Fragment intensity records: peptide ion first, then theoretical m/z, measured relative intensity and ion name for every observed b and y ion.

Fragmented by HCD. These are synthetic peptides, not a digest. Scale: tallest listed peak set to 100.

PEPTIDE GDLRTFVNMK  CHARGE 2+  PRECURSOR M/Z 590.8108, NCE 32
147.113 25 = y_1
278.153 13 = y_2
286.140 1 = b_3
345.682 1 = b_6²⁺
392.196 8 = y_3
395.216 1 = b_7²⁺
442.241 2 = b_4
491.265 2 = y_4
504.787 100 = y_8²⁺
517.758 1 = b_9²⁺
543.289 1 = b_5
638.333 1 = y_5
690.357 7 = b_6
739.381 3 = y_6
789.425 15 = b_7
903.468 25 = b_8
1034.509 8 = b_9

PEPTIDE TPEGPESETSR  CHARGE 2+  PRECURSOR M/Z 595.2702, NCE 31
175.119 7 = y_1
199.108 28 = b_2
262.151 4 = y_2
328.150 14 = b_3
363.199 7 = y_3
385.172 11 = b_4
403.188 7 = y_7²⁺
431.699 5 = y_8²⁺
492.241 7 = y_4
496.220 7 = y_9²⁺
544.746 100 = y_10²⁺
579.273 14 = y_5
708.316 5 = y_6
805.369 34 = y_7
862.390 62 = y_8
991.433 34 = y_9

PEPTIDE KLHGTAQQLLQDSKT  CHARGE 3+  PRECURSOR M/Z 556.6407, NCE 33
120.066 25 = y_1
242.186 8 = b_2
248.160 21 = y_2
269.161 4 = b_5²⁺
289.643 3 = y_5²⁺
304.679 15 = b_6²⁺
335.193 40 = y_3
346.185 13 = y_6²⁺
368.709 56 = b_7²⁺
379.245 18 = b_3
432.738 100 = b_8²⁺
436.267 3 = b_4
450.219 38 = y_4
489.280 43 = b_9²⁺
537.314 11 = b_5
545.822 11 = b_10²⁺
578.278 45 = y_5
608.352 15 = b_6
609.851 3 = b_11²⁺
667.365 5 = b_12²⁺
691.362 65 = y_6
710.881 1 = b_13²⁺
713.868 3 = y_13²⁺
736.410 33 = b_7
804.446 26 = y_7
864.469 29 = b_8
932.505 7 = y_8
977.553 11 = b_9
1090.637 3 = b_10

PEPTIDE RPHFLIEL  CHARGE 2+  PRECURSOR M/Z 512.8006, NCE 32
132.102 20 = y_1
254.161 25 = b_2
261.145 5 = y_2
269.648 41 = b_4²⁺
326.190 55 = b_5²⁺
382.732 14 = b_6²⁺
391.220 20 = b_3
447.253 10 = b_7²⁺
538.288 48 = b_4
651.373 100 = b_5
764.457 49 = b_6
771.440 1 = y_6
893.499 24 = b_7